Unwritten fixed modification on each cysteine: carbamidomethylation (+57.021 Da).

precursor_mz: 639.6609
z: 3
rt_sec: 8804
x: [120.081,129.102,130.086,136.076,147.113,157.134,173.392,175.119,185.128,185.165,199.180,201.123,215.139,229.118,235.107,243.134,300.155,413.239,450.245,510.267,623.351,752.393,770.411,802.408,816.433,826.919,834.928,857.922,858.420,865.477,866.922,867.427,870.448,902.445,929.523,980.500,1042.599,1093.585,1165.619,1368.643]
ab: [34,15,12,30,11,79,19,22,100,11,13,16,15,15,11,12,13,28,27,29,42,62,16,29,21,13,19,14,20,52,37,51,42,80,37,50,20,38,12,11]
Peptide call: IAEYM[+15.9949]NHLID[-18.0106]IGVAGFR
Posterior probability: 80%
Ions assigned: F immonium (120.081), Y immonium (136.076), a2 (157.134), y1 (175.119), b2 (185.128), y4 (450.245), y14-64^2 (770.411), y14^2 (802.408), y8 (816.433), y15-64^2 (834.928), y15-18^2 (857.922), y15-17^2 (858.420), y15^2 (866.922), y15^2 isotope (867.427), y16-64^2 (870.448), y16^2 (902.445), y9 (929.523), y10 (1042.599), b12 (1368.643)

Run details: Sample details: organism: human gut microbiota; material: fecal microbes (stool). Digestion: trypsin. These are HCD spectra acquired on Orbitrap Fusion.